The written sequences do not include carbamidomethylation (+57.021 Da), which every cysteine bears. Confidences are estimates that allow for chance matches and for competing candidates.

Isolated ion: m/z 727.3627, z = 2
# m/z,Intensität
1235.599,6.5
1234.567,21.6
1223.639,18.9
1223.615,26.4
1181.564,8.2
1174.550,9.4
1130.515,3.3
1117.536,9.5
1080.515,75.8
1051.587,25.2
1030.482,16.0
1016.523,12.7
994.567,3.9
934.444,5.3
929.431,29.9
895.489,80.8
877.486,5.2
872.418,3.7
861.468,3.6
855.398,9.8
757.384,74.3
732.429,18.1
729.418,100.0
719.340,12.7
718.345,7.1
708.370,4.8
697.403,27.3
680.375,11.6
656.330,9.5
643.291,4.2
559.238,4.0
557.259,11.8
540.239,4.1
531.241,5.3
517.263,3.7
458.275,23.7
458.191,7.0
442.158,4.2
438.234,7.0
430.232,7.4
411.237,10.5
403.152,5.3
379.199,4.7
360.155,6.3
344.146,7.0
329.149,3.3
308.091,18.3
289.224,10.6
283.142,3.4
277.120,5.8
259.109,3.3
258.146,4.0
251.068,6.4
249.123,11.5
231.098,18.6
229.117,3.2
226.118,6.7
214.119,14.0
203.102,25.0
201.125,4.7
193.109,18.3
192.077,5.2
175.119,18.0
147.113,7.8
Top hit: TEGDGVYTLNDK(me)K (90%)
Chemical formula: C62H100N16O24
Precursor mass error: +0.8 ppm
Bond coverage: 7 of 12
Ions assigned: y1 147.113 | y2 289.224 | y6 732.429 | y7 895.489 | y8 994.567 | y9 1051.587 | y11 1223.615 | b2 231.098 | b4 403.152 | b6 559.238 | y7-H2O 877.486 | b5-H2O 442.158 | a2 203.102 | a6 531.241 | internal-GDGV 329.149

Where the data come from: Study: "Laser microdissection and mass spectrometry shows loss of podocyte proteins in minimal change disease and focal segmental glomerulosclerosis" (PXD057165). Sample from Homo sapiens. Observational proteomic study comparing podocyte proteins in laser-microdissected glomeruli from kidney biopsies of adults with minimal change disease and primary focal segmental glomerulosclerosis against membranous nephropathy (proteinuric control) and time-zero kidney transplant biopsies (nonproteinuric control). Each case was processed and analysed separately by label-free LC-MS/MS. FFPE kidney sections on PEN slides, deparaffinized; glomeruli laser-microdissected; proteins extracted by heating at 98°C in Tris/zwittergent, reduced with TCEP, alkylated with iodoacetamide, digested with trypsin/LysC; label-free LC-MS/MS on Q Exactive. The sample: material: kidney glomeruli (laser-microdissected, FFPE biopsy); clinical group: primary focal segmental glomerulosclerosis. enzyme=trypsin. Acquired on Q Exactive.